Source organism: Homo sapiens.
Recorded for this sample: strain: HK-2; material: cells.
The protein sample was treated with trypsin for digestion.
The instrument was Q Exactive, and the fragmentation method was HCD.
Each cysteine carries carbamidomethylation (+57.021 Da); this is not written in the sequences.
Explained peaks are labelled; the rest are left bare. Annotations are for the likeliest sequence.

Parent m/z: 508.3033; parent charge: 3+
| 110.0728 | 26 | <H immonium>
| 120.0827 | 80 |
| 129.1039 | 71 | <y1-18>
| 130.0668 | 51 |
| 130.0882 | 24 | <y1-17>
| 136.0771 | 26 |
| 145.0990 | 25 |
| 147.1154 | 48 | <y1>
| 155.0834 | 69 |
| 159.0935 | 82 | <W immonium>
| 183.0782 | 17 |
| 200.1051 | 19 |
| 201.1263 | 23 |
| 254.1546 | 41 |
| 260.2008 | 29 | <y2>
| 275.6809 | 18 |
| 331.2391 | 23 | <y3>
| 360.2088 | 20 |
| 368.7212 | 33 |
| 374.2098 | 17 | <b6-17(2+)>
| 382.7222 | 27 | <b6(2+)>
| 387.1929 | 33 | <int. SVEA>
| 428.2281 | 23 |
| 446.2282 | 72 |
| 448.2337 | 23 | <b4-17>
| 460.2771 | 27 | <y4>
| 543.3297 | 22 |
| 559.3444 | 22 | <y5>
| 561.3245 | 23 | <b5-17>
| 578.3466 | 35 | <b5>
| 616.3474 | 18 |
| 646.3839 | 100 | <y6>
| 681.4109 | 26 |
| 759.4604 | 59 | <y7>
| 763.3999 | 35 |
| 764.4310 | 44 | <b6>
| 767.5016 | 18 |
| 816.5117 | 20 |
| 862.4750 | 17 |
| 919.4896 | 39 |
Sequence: KAHQLWLSVEALK
How sure: 0.99
Modified residues: none
Chemical formula: C71H115N19O18
Calculated monoisotopic mass: 1521.8667 Da
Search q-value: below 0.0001
Protein: MICOS complex subunit MIC60 (IMMT, Q16891)
Residues: 565-577
Species: Homo sapiens
Precursor neutral mass: 1521.888 Da